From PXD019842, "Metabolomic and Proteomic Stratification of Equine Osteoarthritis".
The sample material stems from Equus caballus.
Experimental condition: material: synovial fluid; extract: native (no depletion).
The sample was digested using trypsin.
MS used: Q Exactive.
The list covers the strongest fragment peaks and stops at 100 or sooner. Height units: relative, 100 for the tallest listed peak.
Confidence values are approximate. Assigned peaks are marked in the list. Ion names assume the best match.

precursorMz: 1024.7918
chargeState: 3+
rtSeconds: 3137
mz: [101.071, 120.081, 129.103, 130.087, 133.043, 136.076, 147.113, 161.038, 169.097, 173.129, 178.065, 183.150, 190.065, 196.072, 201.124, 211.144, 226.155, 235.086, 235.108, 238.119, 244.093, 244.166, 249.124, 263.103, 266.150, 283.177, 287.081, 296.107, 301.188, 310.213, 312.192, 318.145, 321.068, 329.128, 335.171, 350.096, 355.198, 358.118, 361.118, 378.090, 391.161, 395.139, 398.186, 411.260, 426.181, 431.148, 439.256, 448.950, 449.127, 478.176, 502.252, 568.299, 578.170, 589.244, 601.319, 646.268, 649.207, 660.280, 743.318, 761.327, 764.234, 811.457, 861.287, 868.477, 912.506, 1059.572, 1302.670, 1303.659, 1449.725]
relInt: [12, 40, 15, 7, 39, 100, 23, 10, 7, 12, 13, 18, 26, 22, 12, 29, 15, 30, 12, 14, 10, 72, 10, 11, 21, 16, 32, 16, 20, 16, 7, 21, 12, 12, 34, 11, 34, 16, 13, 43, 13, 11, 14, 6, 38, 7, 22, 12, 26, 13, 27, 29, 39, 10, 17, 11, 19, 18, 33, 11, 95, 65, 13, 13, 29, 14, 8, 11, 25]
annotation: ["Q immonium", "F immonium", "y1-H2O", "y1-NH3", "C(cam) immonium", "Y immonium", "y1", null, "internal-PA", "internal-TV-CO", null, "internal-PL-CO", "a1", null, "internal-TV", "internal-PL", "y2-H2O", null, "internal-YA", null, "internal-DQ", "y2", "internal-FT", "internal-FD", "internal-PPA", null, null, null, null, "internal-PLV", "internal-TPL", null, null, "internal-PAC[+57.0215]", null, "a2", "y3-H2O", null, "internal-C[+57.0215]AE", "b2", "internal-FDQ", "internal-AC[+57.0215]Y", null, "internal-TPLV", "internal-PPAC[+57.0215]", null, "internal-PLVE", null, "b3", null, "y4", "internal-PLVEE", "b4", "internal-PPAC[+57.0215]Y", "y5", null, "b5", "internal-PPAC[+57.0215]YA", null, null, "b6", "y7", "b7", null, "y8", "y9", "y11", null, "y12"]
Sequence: [+57.0215]-C[+57.0215]C[+57.0215]AEADPPAC[+57.0215]YATVFDQFTPLVEEPK
Estimated probability: 0.75